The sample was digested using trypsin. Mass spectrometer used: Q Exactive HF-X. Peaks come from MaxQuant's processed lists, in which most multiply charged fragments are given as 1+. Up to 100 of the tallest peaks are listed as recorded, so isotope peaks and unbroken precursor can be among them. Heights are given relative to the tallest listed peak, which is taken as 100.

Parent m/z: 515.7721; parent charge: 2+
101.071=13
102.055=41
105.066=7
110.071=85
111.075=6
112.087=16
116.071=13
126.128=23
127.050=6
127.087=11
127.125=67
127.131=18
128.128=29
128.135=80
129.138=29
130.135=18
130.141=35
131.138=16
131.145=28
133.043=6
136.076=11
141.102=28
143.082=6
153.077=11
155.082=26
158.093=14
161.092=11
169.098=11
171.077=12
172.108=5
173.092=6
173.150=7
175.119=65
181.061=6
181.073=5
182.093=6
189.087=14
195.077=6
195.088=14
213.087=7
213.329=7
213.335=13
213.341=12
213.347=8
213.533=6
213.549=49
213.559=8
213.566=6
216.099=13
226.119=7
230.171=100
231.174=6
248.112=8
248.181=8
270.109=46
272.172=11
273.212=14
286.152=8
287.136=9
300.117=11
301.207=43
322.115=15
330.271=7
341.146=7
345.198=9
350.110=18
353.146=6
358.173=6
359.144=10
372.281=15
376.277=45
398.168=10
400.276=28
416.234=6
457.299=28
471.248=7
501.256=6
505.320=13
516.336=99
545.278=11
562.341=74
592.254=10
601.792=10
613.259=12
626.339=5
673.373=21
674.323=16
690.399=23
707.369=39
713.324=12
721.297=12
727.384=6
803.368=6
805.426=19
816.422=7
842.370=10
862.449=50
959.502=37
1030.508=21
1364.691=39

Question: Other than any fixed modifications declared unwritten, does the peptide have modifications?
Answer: Yes. Modification(s): a TMT 6/10/11-plex tag on K8.

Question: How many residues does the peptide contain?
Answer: It has 8 residues.

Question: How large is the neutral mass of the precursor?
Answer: 1029.530 Da, i.e. (m/z − 1.00728) × 2.

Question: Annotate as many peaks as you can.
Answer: y(1) +K(tmt) = 376.28 | y(2) +E = 505.32 | y(3) +G = 562.34 | y(4) +Q = 690.40 | y(5) +D = 805.43 | y(6) +G = 862.45 | y(7) +P = 959.50 | b(2) +AP = 169.10 | b(3) +G = 226.12 | b(4) +D = 341.15 | y(4)-NH3 = 673.37 | y(7)-H2O++ = 471.25 | a(2) = 141.10 | internal PGD = 270.11 | internal PGDQ = 398.17 | imm Q = 101.07 | imm E = 102.06 | tag ion = 230.17 | reporter ion = 126.13 | reporter ion = 127.13 | reporter ion = 127.13 | reporter ion = 128.13 | reporter ion = 128.14 | reporter ion = 129.14 | reporter ion = 130.14 | reporter ion = 130.14 | reporter ion = 131.14 | reporter ion = 131.15 | tag ion isotope = 231.17

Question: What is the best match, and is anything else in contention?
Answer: APGDQGEK(tmt)
Assignment confidence: near certain, 99%

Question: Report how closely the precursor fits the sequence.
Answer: The error is +0.3 ppm, given a calculated m/z of 515.7720.

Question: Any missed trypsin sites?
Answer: None present.